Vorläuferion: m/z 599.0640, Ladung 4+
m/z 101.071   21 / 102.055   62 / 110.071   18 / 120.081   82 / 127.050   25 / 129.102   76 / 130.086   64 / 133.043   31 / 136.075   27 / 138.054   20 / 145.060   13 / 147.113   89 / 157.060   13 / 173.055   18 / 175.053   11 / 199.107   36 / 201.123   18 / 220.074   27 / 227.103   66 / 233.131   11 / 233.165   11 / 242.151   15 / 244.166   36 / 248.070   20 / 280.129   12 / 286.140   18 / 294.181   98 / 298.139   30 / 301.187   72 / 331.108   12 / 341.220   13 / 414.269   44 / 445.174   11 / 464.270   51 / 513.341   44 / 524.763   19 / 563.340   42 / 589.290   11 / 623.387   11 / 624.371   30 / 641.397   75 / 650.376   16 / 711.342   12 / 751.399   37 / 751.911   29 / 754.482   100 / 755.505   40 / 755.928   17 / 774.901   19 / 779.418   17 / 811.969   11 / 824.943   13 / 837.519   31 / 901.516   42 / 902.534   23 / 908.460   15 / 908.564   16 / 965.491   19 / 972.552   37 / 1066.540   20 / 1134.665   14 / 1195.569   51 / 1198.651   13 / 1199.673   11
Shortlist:
1) ARVHVSEEGTEPEAM[Oxidation]LQVLGPK	99%
Modified residues: oxidation on M15
Mass error: +8.9 ppm
Share of listed intensity explained: 65%
Source protein: Gelsolin (GSN, P06396)
Residues: 256-277
Precursor neutral mass: 2392.227 Da
Order taken from the database: A1-H4, P12-E13
Labelled peaks:
m/z 101.071: imm Q
m/z 102.055: imm E
m/z 110.071: imm H
m/z 129.102: y1-H2O
m/z 130.086: y1-NH3
m/z 147.113: y1
m/z 199.107: internal-EP-CO
m/z 227.103: internal-EP
m/z 242.151: internal-LQ
m/z 244.166: y2
m/z 280.129: internal-PEA-H2O
m/z 298.139: internal-PEA
m/z 301.187: y3
m/z 341.220: internal-LQV
m/z 414.269: y4
m/z 445.174: internal-PEAM[Oxidation]
m/z 464.270: b4
m/z 513.341: y5
m/z 524.763: b10-H2O++
m/z 563.340: b5
m/z 589.290: b11-H2O++
m/z 624.371: y6-NH3
m/z 641.397: y6
m/z 650.376: b6
m/z 711.342: b13++
m/z 754.482: y7
m/z 779.418: b7
m/z 837.519: y8-CH4SO
m/z 901.516: y8
m/z 908.460: b8
m/z 965.491: b9
m/z 972.552: y9
m/z 1066.540: b10
m/z 1195.569: b11
m/z 1198.651: y11

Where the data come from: Sample origin: Homo sapiens. Proteolytic enzyme: trypsin. The fragmentation method was HCD.